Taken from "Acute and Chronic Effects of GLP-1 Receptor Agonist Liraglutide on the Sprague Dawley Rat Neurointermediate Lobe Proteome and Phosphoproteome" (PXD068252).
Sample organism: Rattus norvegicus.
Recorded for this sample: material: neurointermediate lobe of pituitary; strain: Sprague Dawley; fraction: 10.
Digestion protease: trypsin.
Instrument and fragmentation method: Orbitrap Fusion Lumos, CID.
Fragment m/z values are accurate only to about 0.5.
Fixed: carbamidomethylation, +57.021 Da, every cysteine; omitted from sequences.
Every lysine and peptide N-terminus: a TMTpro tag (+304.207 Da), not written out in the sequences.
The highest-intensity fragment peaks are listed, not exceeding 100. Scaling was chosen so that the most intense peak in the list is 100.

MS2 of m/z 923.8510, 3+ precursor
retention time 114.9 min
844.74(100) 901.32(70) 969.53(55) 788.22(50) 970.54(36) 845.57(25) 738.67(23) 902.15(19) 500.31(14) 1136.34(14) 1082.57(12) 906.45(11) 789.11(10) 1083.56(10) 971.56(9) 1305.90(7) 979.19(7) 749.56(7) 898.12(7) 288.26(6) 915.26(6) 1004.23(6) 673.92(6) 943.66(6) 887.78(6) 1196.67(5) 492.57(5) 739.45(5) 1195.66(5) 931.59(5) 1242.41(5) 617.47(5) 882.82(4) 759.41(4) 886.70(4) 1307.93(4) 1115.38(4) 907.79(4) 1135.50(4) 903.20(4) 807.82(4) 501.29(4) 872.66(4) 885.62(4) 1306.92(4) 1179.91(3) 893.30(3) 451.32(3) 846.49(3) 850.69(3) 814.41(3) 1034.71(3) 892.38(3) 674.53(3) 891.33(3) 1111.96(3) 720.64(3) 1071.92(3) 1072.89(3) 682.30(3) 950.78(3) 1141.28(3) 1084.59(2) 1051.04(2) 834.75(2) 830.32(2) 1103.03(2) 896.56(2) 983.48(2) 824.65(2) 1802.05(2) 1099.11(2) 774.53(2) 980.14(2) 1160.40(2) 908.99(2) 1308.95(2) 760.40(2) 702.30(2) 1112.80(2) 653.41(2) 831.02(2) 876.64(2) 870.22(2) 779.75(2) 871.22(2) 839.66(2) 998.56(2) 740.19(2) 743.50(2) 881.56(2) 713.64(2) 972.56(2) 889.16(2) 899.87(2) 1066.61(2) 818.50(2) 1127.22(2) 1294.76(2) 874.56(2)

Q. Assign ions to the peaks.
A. 288.26 = y2, 500.31 = y4, 501.29 = y4 isotope, 702.30 = y6, 738.67 = b7(2+), 759.41 = y7, 760.40 = y7 isotope, 788.22 = b8(2+), 844.74 = b9(2+), 901.32 = b10(2+), 969.53 = y9, 970.54 = y9 isotope, 983.48 = b3, 1034.71 = b13(2+), 1082.57 = y10, 1083.56 = y10 isotope, 1195.66 = y11, 1294.76 = y12

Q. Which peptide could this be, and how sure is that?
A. {"MKDSYIEVLLPLGSDPDLR": 0.99}

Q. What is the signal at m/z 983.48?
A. m/z 983.48 is due to b3, that is, the first 3 residues (MKD), charge 1+.